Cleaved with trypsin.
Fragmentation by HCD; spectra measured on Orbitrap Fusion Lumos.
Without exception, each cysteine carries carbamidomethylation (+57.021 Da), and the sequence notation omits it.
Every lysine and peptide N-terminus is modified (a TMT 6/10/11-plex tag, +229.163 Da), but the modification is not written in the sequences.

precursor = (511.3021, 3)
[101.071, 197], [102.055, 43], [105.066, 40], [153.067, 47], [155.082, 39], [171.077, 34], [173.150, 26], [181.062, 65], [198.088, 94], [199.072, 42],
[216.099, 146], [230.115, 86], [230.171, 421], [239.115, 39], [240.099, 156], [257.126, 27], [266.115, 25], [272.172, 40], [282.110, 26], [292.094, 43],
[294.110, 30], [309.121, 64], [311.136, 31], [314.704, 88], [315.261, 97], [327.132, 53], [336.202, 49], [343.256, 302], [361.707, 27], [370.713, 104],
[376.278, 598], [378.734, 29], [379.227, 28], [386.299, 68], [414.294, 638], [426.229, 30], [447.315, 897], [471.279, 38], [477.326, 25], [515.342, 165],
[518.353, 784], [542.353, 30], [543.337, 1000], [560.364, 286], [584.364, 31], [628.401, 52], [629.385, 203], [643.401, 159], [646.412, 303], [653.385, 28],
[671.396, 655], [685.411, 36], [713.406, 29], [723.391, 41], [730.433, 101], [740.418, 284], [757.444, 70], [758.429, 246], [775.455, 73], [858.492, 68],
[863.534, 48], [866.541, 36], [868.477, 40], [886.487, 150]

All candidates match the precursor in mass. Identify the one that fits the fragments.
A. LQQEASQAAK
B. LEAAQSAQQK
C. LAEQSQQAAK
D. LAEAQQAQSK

Result: C, LAEQSQQAAK. A count of matched b and y ions gives 6 for A, 3 for B, 10 for C and 4 for D.

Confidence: near certain
Fragment assignments:
376.28	y1+
447.32	y2+
518.35	y3+
646.41	y4+
343.26	b1+
414.29	b2+
543.34	b3+
671.40	b4+
758.43	b5+
886.49	b6+
628.40	y4-H2O+
629.39	y4-NH3+
757.44	y5-NH3+
379.23	y5-NH3++
653.39	b4-H2O+
740.42	b5-H2O+
868.48	b6-H2O+
315.26	a1+
386.30	a2+
515.34	a3+
643.40	a4+
730.43	a5+
858.49	a6+
198.09	int(QS-H2O)
216.10	int(QS)
257.13	int(QQ)
101.07	imm Q
102.06	imm E
230.17	intact tag